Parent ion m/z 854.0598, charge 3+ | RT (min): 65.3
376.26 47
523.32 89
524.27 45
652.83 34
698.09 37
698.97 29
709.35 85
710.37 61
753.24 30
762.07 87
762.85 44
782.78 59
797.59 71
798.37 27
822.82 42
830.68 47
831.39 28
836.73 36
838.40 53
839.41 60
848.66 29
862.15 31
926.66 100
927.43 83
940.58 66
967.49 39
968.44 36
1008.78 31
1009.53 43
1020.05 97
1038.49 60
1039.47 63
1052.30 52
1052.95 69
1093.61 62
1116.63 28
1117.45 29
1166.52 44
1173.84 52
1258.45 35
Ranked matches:
  SQLESHSDQNMHQAEEWFK[TMT6plex] (prob. 0.99)
Modified residues: a TMT 6/10/11-plex tag on K19
Elemental formula: C107[13C]4H163N30[15N]O37S
Monoisotopic mass: 2559.1651 Da
Precursor error: -3.0 ppm
Backbone bonds with an ion: 10 of 18
Protein match: Neurofilament medium polypeptide (NEFM, P07197)
Position in protein: 275-293
Species: Homo sapiens
Order not shown by the fragments: S1-L3, H6-H12
Fragment ions:
376.26	y1
523.32	y2
709.35	y3
838.40	y4
967.49	y5
1038.49	y6
1166.52	y7
1008.78	y14++
1052.30	y15++
1116.63	y16++
698.09	b12++
762.07	b13++
797.59	b14++
862.15	b15++
926.66	b16++
753.24	b13-NH3++ or b13-H2O++

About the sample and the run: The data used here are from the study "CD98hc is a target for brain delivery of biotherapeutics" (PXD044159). The sample was obtained from Homo sapiens. The digest was prepared with trypsin. How were the spectra acquired? On Orbitrap Fusion, using CID. Fragment m/z values are accurate only to about 0.5.